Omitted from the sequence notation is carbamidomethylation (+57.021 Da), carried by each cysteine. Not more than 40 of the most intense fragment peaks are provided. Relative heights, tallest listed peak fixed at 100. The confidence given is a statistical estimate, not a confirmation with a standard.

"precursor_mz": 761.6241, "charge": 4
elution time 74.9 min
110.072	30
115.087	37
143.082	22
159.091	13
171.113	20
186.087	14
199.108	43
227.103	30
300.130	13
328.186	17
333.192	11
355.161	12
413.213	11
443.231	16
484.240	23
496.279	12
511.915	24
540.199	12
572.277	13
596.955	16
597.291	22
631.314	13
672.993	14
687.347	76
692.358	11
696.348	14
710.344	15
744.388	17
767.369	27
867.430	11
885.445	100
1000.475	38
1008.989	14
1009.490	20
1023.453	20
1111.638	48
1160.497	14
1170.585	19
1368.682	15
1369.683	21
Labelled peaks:
mz,ion
110.072,immonium H
115.087,a2
143.082,b2
159.091,immonium W
171.113,internal GI
199.108,internal PT
227.103,internal PE
333.192,y2
355.161,internal PEQ
443.231,y7^2
484.240,internal PTGID
631.314,internal PEGSFI
687.347,y5
867.430,y7-H2O
885.445,y7
1000.475,y8
1170.585,y10
1368.682,y12
1369.683,y12+i
Peptide candidates:
1. AAPEGSFILLHGCAHNPTGIDPTPEQWK (confidence 90%)
Elemental formula: C136H203N37O41S | Calculated monoisotopic mass: 3042.4658 Da | Precursor error: +0.5 ppm | Matched intensity: 60% | Cleavages seen: 7 of 27 | Taxon: Solanum lycopersicum | Order not shown by the fragments: P3-N16, P17-T18, G19-I20, P22-T23, P24-Q26, W27-K28

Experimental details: Organism of origin: Solanum lycopersicum. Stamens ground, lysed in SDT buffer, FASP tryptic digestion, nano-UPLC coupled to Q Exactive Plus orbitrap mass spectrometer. Recorded for this sample: strain: Micro-Tom; material: stamens from 10 mm floral buds. Digestion protease: trypsin.